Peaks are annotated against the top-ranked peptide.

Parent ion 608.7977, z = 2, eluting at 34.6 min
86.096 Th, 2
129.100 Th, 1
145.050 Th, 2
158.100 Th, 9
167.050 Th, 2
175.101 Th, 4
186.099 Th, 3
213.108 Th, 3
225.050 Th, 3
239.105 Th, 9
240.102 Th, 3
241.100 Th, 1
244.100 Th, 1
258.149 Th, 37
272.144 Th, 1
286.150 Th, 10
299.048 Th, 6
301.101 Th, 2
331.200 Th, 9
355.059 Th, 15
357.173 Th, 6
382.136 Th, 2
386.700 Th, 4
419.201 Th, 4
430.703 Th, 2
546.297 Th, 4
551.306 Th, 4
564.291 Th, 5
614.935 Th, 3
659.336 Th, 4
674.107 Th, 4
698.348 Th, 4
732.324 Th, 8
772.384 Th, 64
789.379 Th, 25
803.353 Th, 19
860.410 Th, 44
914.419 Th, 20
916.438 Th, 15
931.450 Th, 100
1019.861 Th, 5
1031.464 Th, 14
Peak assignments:
m/z 546.297: y4
m/z 789.379: y6
m/z 860.410: y7
m/z 430.703: y7^2
m/z 931.450: y8
m/z 357.173: b3
m/z 129.100: y1-H2O
m/z 914.419: y8-NH3
m/z 258.149: a2
m/z 86.096: immonium L/I
Candidates, best first: {"[Carbamidomethyl]-DIAANEENRK": 0.50, "D[Carbamidomethyl]IAANEENRK": 0.10}
Localization is not certain.

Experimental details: Taxon: Homo sapiens. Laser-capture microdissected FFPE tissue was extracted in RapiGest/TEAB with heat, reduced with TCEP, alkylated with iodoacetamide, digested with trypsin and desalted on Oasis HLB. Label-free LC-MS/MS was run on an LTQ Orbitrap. Conditions of this sample: material: skin tissue, formalin-fixed paraffin-embedded, laser-capture microdissected; clinical group: cutaneous squamous cell carcinoma tumor. Proteins were subjected to digestion with trypsin. Spectra from LTQ Orbitrap.